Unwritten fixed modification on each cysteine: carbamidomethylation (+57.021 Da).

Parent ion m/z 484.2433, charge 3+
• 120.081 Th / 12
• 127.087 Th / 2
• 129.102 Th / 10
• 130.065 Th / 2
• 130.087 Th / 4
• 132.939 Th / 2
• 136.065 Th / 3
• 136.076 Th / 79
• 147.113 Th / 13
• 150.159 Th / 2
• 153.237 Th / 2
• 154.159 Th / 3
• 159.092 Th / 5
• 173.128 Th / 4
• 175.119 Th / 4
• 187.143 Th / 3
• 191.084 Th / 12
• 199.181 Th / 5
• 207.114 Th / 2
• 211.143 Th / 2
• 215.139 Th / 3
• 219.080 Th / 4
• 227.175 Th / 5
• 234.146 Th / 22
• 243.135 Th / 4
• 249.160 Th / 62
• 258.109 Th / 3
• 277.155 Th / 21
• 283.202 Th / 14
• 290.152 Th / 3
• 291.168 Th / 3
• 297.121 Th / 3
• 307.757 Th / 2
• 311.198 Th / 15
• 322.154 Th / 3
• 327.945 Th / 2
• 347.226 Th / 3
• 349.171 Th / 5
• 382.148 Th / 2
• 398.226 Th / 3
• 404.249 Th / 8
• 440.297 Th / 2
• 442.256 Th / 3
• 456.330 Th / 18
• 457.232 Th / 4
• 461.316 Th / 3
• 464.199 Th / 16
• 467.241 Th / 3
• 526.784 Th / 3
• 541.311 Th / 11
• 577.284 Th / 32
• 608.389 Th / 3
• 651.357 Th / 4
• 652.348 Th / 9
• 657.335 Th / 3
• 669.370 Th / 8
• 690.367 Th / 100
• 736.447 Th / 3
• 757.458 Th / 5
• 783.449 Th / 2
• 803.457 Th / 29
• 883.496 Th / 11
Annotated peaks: y1 +K 147.113; y2 +S 234.146; y3 +G 291.168; y4 +I 404.249; y5 +H 541.311; y6 +Q 669.370; y8 +TI 883.496; y8²⁺ 442.256; y11²⁺ +AYW 652.348; b2 +M(+15.99)A 219.080; b3 +Y 382.148; y1-H2O 129.102; y1-NH3 130.087; y6-H2O 651.357; y9-NH3²⁺ 526.784; a2 191.084; Imm-Y 136.076; Imm-W 159.092
Candidate peptides: {"M(+15.99)AYWTIQHIGSK": "99%"}
Monoisotopic mass: 1449.7075 Da
Mass error: +0.4 ppm
Intensity explained: 33%
Protein: RING-type E3 ubiquitin transferase (LOC113492044, A0A7E5VA21)
Position in protein: 183-194
Organism: Trichoplusia ni
Observed mass: 1449.708 Da
Residues whose order the peaks leave open: T5-I6

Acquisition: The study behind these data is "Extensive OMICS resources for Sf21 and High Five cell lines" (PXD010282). The study's record names Spodoptera frugiperda and Trichoplusia ni. Sample details: strain: High Five; material: cells; extract: tryptic peptides, high pH reversed-phase prefractionated; method: MaxQuant Andromeda peak list, HCD FTMS. Enzymatic digestion was performed using trypsin. Multiply charged fragments may be listed at their singly charged m/z, since the data were charge-deconvoluted.